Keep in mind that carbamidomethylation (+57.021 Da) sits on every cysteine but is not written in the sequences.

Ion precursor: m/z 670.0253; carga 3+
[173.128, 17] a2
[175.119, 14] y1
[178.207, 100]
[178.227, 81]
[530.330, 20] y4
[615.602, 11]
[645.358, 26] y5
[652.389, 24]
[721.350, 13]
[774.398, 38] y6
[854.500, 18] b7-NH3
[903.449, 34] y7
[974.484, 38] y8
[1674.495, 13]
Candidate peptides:
1. SLK(+114.04)TILTYAEEDLELR, probability 0.90
Formula: C88H146N22O31 | Theoretical neutral mass: 2007.0524 Da | Matched intensity: 46% | Precursor neutral mass: 2007.054 Da

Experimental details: The sample was obtained from Homo sapiens. Sample conditions: strain: HEK293T; material: cells; genotype: mysterin RING finger mutant (H4014N) overexpression; extract: K-ε-GG ubiquitin remnant peptide enrichment. The peptides come from proteins digested with trypsin. Measured on Orbitrap Fusion Lumos (HCD).